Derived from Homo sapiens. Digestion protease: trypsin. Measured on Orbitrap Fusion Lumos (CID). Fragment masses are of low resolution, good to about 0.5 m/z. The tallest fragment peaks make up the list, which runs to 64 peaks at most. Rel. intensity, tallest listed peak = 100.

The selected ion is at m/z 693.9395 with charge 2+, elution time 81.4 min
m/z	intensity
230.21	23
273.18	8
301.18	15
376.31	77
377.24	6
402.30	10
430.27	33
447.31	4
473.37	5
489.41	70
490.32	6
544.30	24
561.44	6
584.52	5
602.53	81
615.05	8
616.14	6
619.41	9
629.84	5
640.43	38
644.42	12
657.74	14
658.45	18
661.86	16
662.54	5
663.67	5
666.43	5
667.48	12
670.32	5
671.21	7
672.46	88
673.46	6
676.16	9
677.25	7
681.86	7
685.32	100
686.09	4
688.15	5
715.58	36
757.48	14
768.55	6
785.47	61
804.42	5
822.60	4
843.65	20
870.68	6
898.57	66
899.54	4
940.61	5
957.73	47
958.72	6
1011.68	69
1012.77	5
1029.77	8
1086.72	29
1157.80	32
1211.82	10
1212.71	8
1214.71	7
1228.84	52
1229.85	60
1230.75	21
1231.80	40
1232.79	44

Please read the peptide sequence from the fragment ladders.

The precursor is at m/z 693.9395, its charge is 2+, and its neutral mass is 1385.864 Da.

For the y series, read from the C-terminus and start from water plus a proton (19.018):
y1 376.31: +357.29 = K(+229.16)
y2 489.41: +113.10 = L/I
y3 602.53: +113.12 = L/I
y4 715.58: +113.05 = L/I
y5 843.65: +128.07 = Q
y6 957.73: +114.08 = N
y7 1086.72: +128.99 = E
MH+ exceeds the last y ion by 300.15, corresponding to A with the terminal +229.16

Take a proton (1.007) as the start and read the b series from the N-terminus:
b1 301.18: +300.17 = A with the terminal +229.16
b2 430.27: +129.09 = E
b3 544.30: +114.03 = N
b4 672.46: +128.16 = Q
b5 785.47: +113.01 = L/I
b6 898.57: +113.10 = L/I
b7 1011.68: +113.11 = L/I
What remains between the final b ion and the whole peptide (MH+, less water)? 357.18 = K(+229.16)

(tmt)-AENQILLK(tmt) matches; calculated mass 1385.865 Da. These steps cannot tell L from I.

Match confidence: 0.99
Fragment ions:
m/z 273.18: a1
m/z 301.18: b1
m/z 376.31: y1
m/z 377.24: y1 13C
m/z 402.30: a2
m/z 430.27: b2
m/z 489.41: y2
m/z 490.32: y2 13C
m/z 544.30: b3
m/z 584.52: y3-H2O
m/z 602.53: y3
m/z 644.42: a4
m/z 672.46: b4
m/z 673.46: b4 13C
m/z 685.32: prec-H2O^2
m/z 715.58: y4
m/z 757.48: a5
m/z 768.55: b5-NH3
m/z 785.47: b5
m/z 843.65: y5
m/z 898.57: b6
m/z 899.54: b6 13C
m/z 940.61: y6-NH3
m/z 957.73: y6
m/z 958.72: y6 13C
m/z 1011.68: b7
m/z 1012.77: b7 13C
m/z 1086.72: y7